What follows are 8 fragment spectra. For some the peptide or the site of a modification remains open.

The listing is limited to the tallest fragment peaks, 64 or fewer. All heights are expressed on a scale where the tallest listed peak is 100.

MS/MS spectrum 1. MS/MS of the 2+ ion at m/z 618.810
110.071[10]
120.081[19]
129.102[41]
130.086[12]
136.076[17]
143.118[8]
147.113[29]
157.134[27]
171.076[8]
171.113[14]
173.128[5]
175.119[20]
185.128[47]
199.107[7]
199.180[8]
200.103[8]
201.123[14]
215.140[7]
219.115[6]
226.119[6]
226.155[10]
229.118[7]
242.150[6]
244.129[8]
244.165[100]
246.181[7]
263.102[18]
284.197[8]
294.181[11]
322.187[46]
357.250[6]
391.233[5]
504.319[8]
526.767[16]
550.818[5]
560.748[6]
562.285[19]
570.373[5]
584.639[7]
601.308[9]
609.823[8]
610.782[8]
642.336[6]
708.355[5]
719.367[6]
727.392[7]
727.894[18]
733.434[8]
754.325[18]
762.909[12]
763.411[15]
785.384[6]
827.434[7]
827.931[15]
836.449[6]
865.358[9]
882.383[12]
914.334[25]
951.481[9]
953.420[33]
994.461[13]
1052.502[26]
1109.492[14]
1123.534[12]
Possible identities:
  IAVAQYS(+27.99)DDVK (85%)
  another sequence or form (15%)
Source protein: Collagen alpha-3(VI) chain (COL6A3, P12111)
Organism: Homo sapiens
Explained peaks: 129.102 (y1-H2O), 130.086 (y1-NH3), 136.076 (Imm-Y), 147.113 (y1), 157.134 (a2), 185.128 (b2), 242.150 (internal AVA), 246.181 (y2), 284.197 (b3), 754.325 (y6), 865.358 (y7-NH3), 882.383 (y7), 953.420 (y8), 1123.534 (y10)

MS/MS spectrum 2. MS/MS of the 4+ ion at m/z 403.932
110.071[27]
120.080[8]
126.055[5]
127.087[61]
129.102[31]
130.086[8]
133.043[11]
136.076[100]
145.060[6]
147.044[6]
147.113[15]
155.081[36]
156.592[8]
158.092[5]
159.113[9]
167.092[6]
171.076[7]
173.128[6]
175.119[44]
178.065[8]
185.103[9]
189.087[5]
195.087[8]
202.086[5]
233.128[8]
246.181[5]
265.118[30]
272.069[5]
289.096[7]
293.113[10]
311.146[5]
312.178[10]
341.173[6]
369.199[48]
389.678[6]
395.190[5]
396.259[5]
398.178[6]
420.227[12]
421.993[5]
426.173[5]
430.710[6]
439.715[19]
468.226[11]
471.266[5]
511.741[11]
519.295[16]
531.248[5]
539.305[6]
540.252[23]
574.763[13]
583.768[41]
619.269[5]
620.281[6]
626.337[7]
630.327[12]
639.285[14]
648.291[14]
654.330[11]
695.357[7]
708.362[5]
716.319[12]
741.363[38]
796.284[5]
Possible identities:
  GPYESGSGHS(+27.99)SGLGHR (45%)
  GPYESGSGHSS(+27.99)GLGHR (45%)
Source protein: Hornerin (HRNR, Q86YZ3)
Organism: Homo sapiens
Explained peaks, taking the likeliest candidate: 110.071 (Imm-H), 127.087 (a2), 136.076 (Imm-Y), 145.060 (internal SG), 155.081 (b2), 156.592 (y2²⁺), 158.092 (y1-NH3), 167.092 (internal GH-CO), 175.119 (y1), 185.103 (y3²⁺), 195.087 (internal GH), 265.118 (internal YE-CO), 293.113 (internal YE), 312.178 (y2), 369.199 (y3), 389.678 (y15⁴⁺), 430.710 (y8-H2O²⁺), 439.715 (y8²⁺), 468.226 (y9²⁺), 511.741 (y10²⁺), 531.248 (y11-H2O²⁺), 539.305 (y5), 540.252 (y11²⁺), 574.763 (y12-H2O²⁺), 583.768 (y12²⁺), 626.337 (y6), 639.285 (y13-H2O²⁺), 648.291 (y13²⁺), 741.363 (y7)

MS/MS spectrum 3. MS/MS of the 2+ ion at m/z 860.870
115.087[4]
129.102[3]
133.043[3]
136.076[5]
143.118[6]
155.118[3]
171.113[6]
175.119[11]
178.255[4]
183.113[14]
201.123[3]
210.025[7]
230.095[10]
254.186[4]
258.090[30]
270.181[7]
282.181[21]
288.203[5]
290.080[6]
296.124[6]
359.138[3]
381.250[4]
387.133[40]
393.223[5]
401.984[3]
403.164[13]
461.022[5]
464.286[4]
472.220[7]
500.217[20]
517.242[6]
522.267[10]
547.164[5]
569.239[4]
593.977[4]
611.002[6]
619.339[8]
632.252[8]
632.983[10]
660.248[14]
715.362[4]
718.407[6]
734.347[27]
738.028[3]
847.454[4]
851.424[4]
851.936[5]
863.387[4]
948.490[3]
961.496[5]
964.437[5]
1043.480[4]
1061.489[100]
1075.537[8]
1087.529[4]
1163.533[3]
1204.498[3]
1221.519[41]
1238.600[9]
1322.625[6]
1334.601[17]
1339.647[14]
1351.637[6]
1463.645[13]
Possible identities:
  PC(+57.02)ELC(+57.02)PTEPDEAFR (99%)
Source protein: Fibrillin-1 (FBN1, P35555)
Organism: Homo sapiens
Explained peaks: 133.043 (Imm-C(cam)), 175.119 (y1), 230.095 (a2), 258.090 (b2), 290.080 (internal C(+57.02)E), 359.138 (a3), 387.133 (b3), 393.223 (y3), 403.164 (internal C(+57.02)EL), 472.220 (a4), 500.217 (b4), 522.267 (y4), 632.252 (a5), 660.248 (b5), 734.347 (y6), 863.387 (y7), 964.437 (y8), 1043.480 (y9-H2O), 1061.489 (y9), 1204.498 (y10-NH3), 1221.519 (y10), 1334.601 (y11), 1463.645 (y12)

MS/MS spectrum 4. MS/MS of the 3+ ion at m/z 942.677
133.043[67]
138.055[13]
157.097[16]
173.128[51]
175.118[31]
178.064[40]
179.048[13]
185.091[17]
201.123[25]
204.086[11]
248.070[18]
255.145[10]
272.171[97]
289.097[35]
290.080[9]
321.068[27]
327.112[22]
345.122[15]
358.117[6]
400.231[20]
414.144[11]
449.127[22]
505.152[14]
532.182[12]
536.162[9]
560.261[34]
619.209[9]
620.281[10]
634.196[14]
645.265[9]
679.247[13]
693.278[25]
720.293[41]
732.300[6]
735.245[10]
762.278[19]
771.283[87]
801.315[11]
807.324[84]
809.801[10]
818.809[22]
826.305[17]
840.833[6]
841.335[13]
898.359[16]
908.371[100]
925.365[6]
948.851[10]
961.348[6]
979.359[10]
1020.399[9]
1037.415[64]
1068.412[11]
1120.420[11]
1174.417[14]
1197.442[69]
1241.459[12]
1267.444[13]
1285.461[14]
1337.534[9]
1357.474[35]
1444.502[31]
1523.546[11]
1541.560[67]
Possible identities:
  SISGTC(+57.02)GSSC(+57.02)C(+57.02)QPSC(+57.02)C(+57.02)ETSC(+57.02)C(+57.02)QPR (99%)
Source protein: Keratin-associated protein 1-5 (KRTAP1-5, Q9BYS1)
Organism: Homo sapiens
Explained peaks: 133.043 (Imm-C(cam)), 157.097 (internal PS-CO), 173.128 (a2), 175.118 (y1), 185.091 (internal PS), 201.123 (b2), 248.070 (internal SC(+57.02)), 255.145 (y2-NH3), 272.171 (y2), 289.097 (internal C(+57.02)Q), 290.080 (internal C(+57.02)E), 321.068 (internal C(+57.02)C(+57.02)), 327.112 (internal PSC(+57.02)-H2O), 345.122 (internal PSC(+57.02)), 400.231 (y3), 449.127 (internal C(+57.02)C(+57.02)Q), 505.152 (internal PSC(+57.02)C(+57.02)), 536.162 (internal SC(+57.02)C(+57.02)Q), 560.261 (y4), 634.196 (internal PSC(+57.02)C(+57.02)E), 645.265 (b7-H2O), 679.247 (y10²⁺), 720.293 (y5), 732.300 (b8-H2O), 735.245 (internal PSC(+57.02)C(+57.02)ET), 762.278 (y12-H2O²⁺), 771.283 (y12²⁺), 807.324 (y6), 826.305 (y13-H2O²⁺), 908.371 (y7), 979.359 (b10-H2O), 1037.415 (y8), 1197.442 (y9), 1267.444 (b12-H2O), 1285.461 (b12), 1357.474 (y10), 1444.502 (y11), 1523.546 (y12-H2O), 1541.560 (y12)

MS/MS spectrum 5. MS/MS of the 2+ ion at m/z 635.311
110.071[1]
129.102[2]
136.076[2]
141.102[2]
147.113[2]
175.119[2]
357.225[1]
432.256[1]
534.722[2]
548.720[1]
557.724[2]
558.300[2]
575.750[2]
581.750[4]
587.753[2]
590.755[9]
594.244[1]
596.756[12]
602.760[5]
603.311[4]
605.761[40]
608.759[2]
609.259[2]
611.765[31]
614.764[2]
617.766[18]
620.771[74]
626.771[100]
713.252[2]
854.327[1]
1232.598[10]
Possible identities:
  K(+57.02)DVDNAYM(+15.99)IK (30%)
  KD(+57.02)VDNAYM(+15.99)IK (5%)
  another sequence or form (65%)
Explained peaks, taking the likeliest candidate: 129.102 (y1-H2O), 136.076 (Imm-Y), 147.113 (y1), 603.311 (parent-CH4SO²⁺)

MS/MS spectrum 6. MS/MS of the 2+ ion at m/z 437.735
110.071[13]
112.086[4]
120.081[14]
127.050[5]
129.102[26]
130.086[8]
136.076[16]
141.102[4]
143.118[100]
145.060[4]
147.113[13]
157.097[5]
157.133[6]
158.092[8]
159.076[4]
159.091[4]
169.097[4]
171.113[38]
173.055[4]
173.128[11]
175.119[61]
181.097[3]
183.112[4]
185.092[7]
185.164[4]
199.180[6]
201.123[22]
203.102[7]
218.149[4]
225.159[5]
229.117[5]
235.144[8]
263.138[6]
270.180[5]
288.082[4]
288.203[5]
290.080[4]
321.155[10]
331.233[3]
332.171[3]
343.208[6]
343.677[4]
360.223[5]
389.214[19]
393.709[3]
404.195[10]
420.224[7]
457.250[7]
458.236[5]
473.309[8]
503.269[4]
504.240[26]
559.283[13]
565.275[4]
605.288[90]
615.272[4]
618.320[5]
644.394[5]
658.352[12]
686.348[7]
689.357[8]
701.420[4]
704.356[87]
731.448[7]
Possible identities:
  GIVTDS(+27.99)VR (90%)
Source protein: Nidogen-1 (NID1, P14543)
Organism: Homo sapiens
Explained peaks: 112.086 (Imm-R-NH3), 143.118 (a2), 158.092 (y1-NH3), 171.113 (b2), 173.128 (internal VT-CO), 175.119 (y1), 183.112 (internal VT-H2O), 201.123 (internal VT), 270.180 (b3), 343.677 (y6-H2O²⁺), 389.214 (y3), 504.240 (y4), 605.288 (y5), 686.348 (y6-H2O), 704.356 (y6)

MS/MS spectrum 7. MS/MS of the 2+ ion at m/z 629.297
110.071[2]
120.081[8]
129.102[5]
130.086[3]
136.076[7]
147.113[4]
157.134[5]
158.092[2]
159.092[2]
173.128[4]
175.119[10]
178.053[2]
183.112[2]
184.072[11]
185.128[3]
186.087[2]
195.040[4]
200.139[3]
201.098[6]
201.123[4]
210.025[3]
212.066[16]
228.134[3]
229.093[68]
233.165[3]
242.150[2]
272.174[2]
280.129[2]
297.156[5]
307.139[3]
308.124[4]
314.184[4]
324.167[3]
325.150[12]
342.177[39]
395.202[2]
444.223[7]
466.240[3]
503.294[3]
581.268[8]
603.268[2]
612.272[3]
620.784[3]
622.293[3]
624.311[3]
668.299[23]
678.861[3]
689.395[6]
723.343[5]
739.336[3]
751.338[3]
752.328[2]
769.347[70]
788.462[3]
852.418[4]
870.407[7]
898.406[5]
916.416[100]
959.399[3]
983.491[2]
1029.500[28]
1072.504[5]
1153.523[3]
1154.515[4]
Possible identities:
  NNLFTSS(+27.99)AGYR (90%)
Source protein: Collagen alpha-3(VI) chain (COL6A3, P12111)
Organism: Homo sapiens
Explained peaks: 120.081 (Imm-F), 136.076 (Imm-Y), 158.092 (y1-NH3), 175.119 (y1), 200.139 (internal NL-CO), 201.098 (a2), 212.066 (b2-NH3), 228.134 (internal NL), 229.093 (b2), 314.184 (a3), 324.167 (b3-H2O), 325.150 (b3-NH3), 342.177 (b3), 395.202 (y3), 466.240 (y4), 581.268 (y5), 620.784 (parent-NH3²⁺), 668.299 (y6), 751.338 (y7-H2O), 752.328 (y7-NH3), 769.347 (y7), 898.406 (y8-H2O), 916.416 (y8), 1029.500 (y9)

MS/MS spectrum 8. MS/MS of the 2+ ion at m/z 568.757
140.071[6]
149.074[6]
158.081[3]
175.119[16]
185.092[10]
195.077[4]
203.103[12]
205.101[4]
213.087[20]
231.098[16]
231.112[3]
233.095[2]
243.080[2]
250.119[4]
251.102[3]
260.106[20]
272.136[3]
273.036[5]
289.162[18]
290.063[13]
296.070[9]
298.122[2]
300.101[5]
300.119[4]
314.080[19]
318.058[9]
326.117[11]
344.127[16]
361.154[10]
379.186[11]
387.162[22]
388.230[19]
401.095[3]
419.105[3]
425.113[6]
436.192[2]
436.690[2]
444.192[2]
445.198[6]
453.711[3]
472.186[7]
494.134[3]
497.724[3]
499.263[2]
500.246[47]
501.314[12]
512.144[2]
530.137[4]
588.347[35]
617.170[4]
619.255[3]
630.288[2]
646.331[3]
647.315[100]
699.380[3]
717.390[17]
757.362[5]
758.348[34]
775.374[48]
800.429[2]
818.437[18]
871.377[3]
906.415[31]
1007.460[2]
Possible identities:
  ETMQFLN(-17.03)DR (75%)
  another sequence or form (25%)
Explained peaks: 175.119 (y1), 203.103 (a2), 205.101 (internal TM-CO), 213.087 (b2-H2O), 231.098 (b2), 233.095 (internal TM), 260.106 (internal MQ), 272.136 (y2-H2O), 344.127 (b3-H2O), 361.154 (internal TMQ), 379.186 (y6-H2O²⁺), 387.162 (y3), 445.198 (y7-NH3²⁺), 453.711 (y7²⁺), 472.186 (b4-H2O), 500.246 (y4), 619.255 (b5-H2O), 630.288 (y5-NH3), 647.315 (y5), 757.362 (y6-H2O), 758.348 (y6-NH3), 775.374 (y6), 906.415 (y7), 1007.460 (y8)

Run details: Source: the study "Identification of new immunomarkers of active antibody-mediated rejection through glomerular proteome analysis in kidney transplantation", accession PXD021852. The sample is from Homo sapiens. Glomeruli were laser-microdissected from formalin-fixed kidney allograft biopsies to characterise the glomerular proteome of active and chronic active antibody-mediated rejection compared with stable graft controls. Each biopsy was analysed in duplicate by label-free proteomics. Digestion of the proteins employed trypsin. Mass spectrometer used: Orbitrap Fusion Lumos.